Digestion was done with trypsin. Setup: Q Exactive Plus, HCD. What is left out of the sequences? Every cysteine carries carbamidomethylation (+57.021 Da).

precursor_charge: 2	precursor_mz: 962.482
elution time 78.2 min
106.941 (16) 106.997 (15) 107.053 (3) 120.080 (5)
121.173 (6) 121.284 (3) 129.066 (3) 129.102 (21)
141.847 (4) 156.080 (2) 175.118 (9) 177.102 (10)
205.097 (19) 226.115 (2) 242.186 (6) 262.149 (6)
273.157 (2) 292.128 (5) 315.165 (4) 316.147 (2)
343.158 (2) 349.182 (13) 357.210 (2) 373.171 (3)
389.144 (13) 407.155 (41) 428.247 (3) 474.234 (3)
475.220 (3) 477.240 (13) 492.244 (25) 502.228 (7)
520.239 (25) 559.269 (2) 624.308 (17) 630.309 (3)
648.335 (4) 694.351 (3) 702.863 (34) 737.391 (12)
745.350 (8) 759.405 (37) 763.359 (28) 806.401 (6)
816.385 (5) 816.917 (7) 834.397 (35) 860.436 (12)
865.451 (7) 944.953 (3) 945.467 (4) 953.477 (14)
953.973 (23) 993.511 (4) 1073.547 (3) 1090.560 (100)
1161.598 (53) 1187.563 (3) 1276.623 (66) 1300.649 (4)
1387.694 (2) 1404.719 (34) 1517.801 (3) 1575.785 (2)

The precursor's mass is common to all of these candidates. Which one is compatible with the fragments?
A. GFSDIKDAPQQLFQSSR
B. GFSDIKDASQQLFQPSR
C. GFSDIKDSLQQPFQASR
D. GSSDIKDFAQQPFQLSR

Answer: A
In terms of matched b and y ions, the counts are 27 for A, 18 for B, 16 for C and 2 for D.

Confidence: secure
Interpreted peaks: immonium F = 120.080, y1 = 175.118, a2 = 177.102, b2 = 205.097, internal-IK = 242.186, y2 = 262.149, b3 = 292.128, internal-KDA = 315.165, internal-SDI = 316.147, y3 = 349.182, internal-DIK = 357.210, b4-H2O = 389.144, b4 = 407.155, internal-IKDA = 428.247, y4 = 477.240, a5 = 492.244, b5-H2O = 502.228, b5 = 520.239, y5 = 624.308, y11-NH3²⁺ = 630.309, b6 = 648.335, y12-NH3²⁺ = 694.351, y12²⁺ = 702.863, y6 = 737.391, b7-H2O = 745.350, y13²⁺ = 759.405, b7 = 763.359, a8 = 806.401, b8-H2O = 816.385, y14²⁺ = 816.917, b8 = 834.397, y15²⁺ = 860.436, y7 = 865.451, parent-H2O²⁺ = 953.477, parent-NH3²⁺ = 953.973, y8 = 993.511, y9 = 1090.560, y10 = 1161.598, b11 = 1187.563, y11 = 1276.623, b12 = 1300.649, y12-NH3 = 1387.694, y12 = 1404.719, y13 = 1517.801, b14 = 1575.785